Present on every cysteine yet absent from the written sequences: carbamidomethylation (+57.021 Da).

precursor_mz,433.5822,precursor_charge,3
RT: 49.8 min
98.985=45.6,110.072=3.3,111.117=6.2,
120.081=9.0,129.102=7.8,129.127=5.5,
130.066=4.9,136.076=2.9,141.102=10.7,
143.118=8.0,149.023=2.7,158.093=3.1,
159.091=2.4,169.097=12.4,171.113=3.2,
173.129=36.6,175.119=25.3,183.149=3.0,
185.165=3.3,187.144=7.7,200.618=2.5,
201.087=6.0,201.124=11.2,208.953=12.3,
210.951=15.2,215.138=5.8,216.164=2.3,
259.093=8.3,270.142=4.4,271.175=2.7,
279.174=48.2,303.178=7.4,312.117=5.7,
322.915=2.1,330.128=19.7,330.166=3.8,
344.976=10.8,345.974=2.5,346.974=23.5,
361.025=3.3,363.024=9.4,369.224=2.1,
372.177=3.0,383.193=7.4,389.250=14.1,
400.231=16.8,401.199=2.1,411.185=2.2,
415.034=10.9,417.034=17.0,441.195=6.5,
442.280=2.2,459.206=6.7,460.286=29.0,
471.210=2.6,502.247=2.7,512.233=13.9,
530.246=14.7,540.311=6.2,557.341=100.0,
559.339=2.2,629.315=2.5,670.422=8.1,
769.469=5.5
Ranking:
1. SIEEAVLPATLR - near certain
Elemental formula: C57H99N15O19 | Theoretical neutral mass: 1297.7242 Da | Mass error: +0.5 ppm | Taxon: Frankia alni | Precursor neutral mass: 1297.725 Da
Matched peaks:
m/z 141.102: int. PA-CO
m/z 143.118: int. AV-CO
m/z 158.093: y1-NH3+
m/z 169.097: int. PA
m/z 171.113: int. AV
m/z 173.129: a2+
m/z 175.119: y1+
m/z 187.144: int. TL-CO
m/z 201.087: int. EA
m/z 201.124: b2+
m/z 215.138: int. TL
m/z 259.093: int. EE
m/z 271.175: y2-NH3+
m/z 279.174: y5++
m/z 312.117: int. EEA-H2O
m/z 330.128: int. EEA
m/z 330.166: b3+
m/z 372.177: int. IEE
m/z 389.250: y3+
m/z 441.195: b4-H2O+
m/z 442.280: y4-H2O+
m/z 459.206: b4+
m/z 460.286: y4+
m/z 502.247: a5+
m/z 512.233: b5-H2O+
m/z 530.246: b5+
m/z 540.311: y5-NH3+
m/z 557.341: y5+
m/z 629.315: b6+
m/z 670.422: y6+

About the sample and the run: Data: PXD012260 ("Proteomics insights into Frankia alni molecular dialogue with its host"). The specimen is from Frankia alni ACN14a. The enzyme used for digestion was trypsin. The instrument used was Q Exactive.